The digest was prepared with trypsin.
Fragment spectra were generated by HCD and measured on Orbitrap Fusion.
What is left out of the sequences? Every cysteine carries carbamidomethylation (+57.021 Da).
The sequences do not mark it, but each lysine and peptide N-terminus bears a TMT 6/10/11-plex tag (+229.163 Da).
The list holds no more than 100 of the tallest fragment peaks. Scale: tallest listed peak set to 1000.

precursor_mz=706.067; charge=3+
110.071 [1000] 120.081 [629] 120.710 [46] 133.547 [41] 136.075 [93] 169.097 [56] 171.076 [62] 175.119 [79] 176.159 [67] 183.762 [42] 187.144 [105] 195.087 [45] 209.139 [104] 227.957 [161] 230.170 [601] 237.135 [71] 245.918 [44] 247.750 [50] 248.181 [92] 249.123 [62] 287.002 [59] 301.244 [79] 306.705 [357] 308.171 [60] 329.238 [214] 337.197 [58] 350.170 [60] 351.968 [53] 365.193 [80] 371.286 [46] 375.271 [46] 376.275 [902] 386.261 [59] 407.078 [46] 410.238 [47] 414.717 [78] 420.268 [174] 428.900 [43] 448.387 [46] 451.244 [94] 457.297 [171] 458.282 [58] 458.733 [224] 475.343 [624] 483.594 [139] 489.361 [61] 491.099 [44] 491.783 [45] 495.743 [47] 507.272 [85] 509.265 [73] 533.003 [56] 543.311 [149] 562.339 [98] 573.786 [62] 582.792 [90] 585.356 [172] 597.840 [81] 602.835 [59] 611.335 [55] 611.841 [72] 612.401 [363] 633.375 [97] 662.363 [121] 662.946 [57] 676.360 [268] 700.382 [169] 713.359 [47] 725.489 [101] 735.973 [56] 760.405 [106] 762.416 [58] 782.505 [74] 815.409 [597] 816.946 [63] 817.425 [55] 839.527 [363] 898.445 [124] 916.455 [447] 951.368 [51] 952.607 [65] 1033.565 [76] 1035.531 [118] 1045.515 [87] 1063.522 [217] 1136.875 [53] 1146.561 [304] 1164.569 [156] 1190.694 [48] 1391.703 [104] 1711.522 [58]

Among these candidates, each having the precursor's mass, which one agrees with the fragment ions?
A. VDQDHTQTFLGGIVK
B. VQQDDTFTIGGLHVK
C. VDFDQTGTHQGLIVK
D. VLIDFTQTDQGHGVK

VQQDDTFTIGGLHVK, candidate B.

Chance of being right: 0.99
Ion assignments: 376.28 (y1), 475.34 (y2), 612.40 (y3), 306.71 (y3^2), 725.49 (y4), 782.51 (y5), 839.53 (y6), 420.27 (y6^2), 952.61 (y7), 329.24 (b1), 457.30 (b2), 585.36 (b3), 700.38 (b4), 815.41 (b5), 916.46 (b6), 1063.52 (b7), 1164.57 (b8), 1391.70 (b11), 898.45 (b6-H2O), 1045.52 (b7-H2O), 1146.56 (b8-H2O), 301.24 (a1), 1035.53 (a7), 209.14 (int(HV-CO)), 237.14 (int(HV)), 249.12 (int(TF)), 308.17 (int(GLH)), 350.17 (int(TFT)), 365.19 (int(GGLH)), 110.07 (imm. H), 120.08 (imm. F), 230.17 (intact tag)